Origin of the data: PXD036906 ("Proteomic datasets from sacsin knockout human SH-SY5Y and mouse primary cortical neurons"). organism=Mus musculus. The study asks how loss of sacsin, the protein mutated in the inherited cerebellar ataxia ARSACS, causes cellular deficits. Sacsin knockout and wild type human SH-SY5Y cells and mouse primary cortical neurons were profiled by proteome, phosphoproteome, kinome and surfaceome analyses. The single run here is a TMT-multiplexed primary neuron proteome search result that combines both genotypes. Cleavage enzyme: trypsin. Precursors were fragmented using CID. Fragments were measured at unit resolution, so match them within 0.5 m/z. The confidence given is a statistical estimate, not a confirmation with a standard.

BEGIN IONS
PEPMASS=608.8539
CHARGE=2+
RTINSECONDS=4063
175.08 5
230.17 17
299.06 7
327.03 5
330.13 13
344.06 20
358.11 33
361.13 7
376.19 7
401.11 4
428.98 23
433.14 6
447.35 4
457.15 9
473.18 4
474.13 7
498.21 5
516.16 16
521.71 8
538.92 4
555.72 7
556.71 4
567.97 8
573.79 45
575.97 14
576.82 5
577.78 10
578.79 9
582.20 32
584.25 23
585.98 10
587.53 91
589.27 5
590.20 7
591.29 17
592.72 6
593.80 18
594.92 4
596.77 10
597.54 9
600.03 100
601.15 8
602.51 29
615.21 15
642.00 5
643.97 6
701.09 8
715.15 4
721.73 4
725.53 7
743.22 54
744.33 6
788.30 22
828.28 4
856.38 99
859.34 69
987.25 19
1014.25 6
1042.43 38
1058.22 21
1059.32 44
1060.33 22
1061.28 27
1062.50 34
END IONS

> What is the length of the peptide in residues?
8 residues in total.

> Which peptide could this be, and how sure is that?
#1 (+229.16)-QASVQLWR, probability 99%

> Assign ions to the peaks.
m/z 175.08: y1
m/z 330.13: a1
m/z 344.06: y2-NH3
m/z 358.11: b1
m/z 361.13: y2
m/z 401.11: a2
m/z 457.15: y3-NH3
m/z 474.13: y3
m/z 498.21: b3-H2O
m/z 516.16: b3
m/z 584.25: y4-H2O
m/z 600.03: precursor-H2O++
m/z 615.21: b4
m/z 743.22: b5
m/z 744.33: b5 isotope
m/z 788.30: y6
m/z 856.38: b6
m/z 859.34: y7
m/z 1042.43: b7

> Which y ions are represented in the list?
y1, y2, y3, y6 and y7.

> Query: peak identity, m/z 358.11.
Peak at m/z 358.11, assigned b1: the first residue (Q), charge 1+.

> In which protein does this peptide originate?
Trafficking protein particle complex subunit 12 (Trappc12, Q8K2L8), residues 596 to 603.

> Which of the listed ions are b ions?
b1, b3, b4, b5, b6 and b7.